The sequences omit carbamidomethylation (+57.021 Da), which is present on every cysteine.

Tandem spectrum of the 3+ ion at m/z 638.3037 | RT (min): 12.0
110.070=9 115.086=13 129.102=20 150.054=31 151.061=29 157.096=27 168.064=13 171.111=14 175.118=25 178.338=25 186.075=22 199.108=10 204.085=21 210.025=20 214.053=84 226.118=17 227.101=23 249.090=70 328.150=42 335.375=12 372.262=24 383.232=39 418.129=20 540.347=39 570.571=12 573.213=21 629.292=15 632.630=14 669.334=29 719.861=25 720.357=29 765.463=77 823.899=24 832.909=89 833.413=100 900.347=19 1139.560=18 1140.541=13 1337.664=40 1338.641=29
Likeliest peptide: TM[+15.9949]PETPTGDSDPQPAPKK - probable
Calculated mass: 1911.8884 Da; Backbone bonds with an ion: 7 of 17; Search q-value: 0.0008; Species: Homo sapiens; Order not shown by the fragments: T1-M2, P3-E4, P6-T7, G8-D11, P12-Q13, P14-A15, P16-K18
Fragment ions:
- 372.262: y3 +PKK
- 540.347: y5 +PA
- 765.463: y7 +PQ
- 383.232: y7²⁺
- 1139.560: y11
- 1337.664: y13 +PT
- 669.334: y13²⁺
- 719.861: y14²⁺ +T
- 832.909: y16²⁺ +PE
- 249.090: b2 +TM[+15.9949]
- 129.102: y1-H2O
- 823.899: y16-H2O²⁺
- 632.630: precursor-NH3³⁺
- 171.111: int TP-CO
- 199.108: int TP
- 226.118: int PQ
- 227.101: int PE
- 328.150: int PET
- 573.213: int PTGDSD
- 720.357: y14²⁺+i
- 833.413: y16²⁺+i

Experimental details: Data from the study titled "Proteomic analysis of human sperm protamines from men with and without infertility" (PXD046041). The sample was sourced from Homo sapiens. The study assesses protamine isoforms and post-translational modifications in human sperm to find how they differ in infertile men with reduced sperm motility or low sperm count. Sperm from fertile normozoospermic men, infertile asthenozoospermic men and infertile oligoasthenoteratozoospermic men were analysed by top-down and bottom-up LC-MS. These bottom-up runs digest gel-isolated protamine bands with trypsin, chymotrypsin or elastase. Conditions of this sample: material: sperm; extract: acid-extracted protamines, gel bands of protamine 1 and 2. Peptides were produced with trypsin as the protease. These spectra were measured on Orbitrap Fusion Lumos.